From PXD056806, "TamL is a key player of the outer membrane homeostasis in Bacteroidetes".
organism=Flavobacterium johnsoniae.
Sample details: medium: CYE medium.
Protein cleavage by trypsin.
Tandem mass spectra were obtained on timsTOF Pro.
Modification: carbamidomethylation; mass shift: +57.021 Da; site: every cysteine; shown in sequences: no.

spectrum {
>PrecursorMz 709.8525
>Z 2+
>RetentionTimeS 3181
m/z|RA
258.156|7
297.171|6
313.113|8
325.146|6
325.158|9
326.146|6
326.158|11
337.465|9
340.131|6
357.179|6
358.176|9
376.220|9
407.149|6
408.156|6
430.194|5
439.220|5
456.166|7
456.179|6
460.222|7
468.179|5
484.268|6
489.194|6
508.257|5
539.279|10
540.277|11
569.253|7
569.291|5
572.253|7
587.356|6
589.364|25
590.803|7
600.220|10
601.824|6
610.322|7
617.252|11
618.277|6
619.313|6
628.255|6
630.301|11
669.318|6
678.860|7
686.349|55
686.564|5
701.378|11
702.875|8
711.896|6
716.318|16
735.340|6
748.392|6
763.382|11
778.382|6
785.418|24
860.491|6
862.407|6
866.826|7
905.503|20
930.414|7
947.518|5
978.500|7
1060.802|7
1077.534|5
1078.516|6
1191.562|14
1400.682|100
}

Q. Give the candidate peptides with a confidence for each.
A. QVNYEVFYTQK 99%

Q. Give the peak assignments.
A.
| m/z | ion |
|---|---|
| 376.220 | y3 |
| 539.279 | y4 |
| 686.349 | y5 |
| 785.418 | y6 |
| 1077.534 | y8 |
| 1191.562 | y9 |
| 669.318 | y5-NH3 |
| 325.146 | b3-NH3 |
| 617.252 | b5-NH3 |
| 716.318 | b6-NH3 |
| 862.407 | b7-H2O |